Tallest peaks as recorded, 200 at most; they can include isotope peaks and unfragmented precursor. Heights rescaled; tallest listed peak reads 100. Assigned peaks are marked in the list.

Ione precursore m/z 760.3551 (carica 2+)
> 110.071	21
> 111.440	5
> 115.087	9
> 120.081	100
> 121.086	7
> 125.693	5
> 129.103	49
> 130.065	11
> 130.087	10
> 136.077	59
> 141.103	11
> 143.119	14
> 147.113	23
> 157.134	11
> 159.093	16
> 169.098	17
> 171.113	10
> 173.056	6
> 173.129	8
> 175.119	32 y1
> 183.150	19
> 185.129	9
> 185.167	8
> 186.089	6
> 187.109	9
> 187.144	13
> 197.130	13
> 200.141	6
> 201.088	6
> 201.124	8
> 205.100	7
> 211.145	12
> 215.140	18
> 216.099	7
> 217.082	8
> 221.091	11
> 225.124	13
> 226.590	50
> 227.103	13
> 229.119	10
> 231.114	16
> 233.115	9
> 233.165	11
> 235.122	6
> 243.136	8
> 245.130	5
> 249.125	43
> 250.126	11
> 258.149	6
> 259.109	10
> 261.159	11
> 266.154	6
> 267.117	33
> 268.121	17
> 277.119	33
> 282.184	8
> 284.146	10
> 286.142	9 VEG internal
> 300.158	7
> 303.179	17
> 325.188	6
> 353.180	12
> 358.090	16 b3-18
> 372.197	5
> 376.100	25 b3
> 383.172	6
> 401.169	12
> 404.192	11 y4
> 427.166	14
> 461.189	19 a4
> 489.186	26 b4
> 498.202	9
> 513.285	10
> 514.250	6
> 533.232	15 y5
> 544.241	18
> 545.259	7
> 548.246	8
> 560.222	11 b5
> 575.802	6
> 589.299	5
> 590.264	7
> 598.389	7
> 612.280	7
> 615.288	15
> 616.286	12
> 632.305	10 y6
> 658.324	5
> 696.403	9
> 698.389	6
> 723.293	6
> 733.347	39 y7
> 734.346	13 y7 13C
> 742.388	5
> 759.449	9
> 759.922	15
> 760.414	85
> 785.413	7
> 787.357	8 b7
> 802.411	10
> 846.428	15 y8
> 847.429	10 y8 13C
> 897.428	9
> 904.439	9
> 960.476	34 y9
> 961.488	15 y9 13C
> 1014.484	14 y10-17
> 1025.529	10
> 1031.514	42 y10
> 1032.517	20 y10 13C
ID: C(pyrocam)TMIANLTVEGGDR
How sure: 65%
Observed mass: 1518.696 Da

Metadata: Origin (species): Arabidopsis thaliana. The sample: strain: Col-0; genotype: wild type; treatment: 15N metabolic labelling. Proteins were digested with trypsin. MS2 spectra: HCD, acquired on Orbitrap Exploris 240.